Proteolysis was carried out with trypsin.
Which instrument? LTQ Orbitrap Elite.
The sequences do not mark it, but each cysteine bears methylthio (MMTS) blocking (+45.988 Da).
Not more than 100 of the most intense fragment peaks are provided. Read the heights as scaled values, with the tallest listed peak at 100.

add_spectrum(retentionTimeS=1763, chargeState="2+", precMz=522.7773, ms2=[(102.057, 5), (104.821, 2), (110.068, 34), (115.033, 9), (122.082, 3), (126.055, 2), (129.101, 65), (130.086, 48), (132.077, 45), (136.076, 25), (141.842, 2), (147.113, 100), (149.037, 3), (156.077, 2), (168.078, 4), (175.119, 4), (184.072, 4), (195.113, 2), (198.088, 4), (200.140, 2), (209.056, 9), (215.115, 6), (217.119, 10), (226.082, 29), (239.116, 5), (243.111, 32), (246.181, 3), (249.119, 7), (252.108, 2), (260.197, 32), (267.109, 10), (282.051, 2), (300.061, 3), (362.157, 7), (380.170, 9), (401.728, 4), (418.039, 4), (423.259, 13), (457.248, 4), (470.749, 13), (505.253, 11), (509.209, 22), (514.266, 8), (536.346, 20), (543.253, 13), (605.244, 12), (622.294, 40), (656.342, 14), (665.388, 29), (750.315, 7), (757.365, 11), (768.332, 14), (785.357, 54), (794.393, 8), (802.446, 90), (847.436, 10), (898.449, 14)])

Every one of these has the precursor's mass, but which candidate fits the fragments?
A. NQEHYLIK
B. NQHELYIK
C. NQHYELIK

B, which is NQHELYIK.

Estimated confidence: 99%
Peaks accounted for: 110.068 is imm H | 129.101 is y1-H2O | 130.086 is y1-NH3 | 136.076 is imm Y | 147.113 is y1 | 215.115 is a2 | 226.082 is b2-NH3 | 239.116 is int. HE-CO | 243.111 is b2 | 260.197 is y2 | 267.109 is int. HE | 362.157 is b3-H2O | 380.170 is b3 | 401.728 is y6 2+ | 423.259 is y3 | 457.248 is y7-NH3 2+ | 509.209 is b4 | 514.266 is p-NH3 2+ | 536.346 is y4 | 543.253 is int. HELY | 622.294 is b5 | 665.388 is y5 | 757.365 is a6 | 768.332 is b6-NH3 | 785.357 is b6 | 802.446 is y6 | 898.449 is b7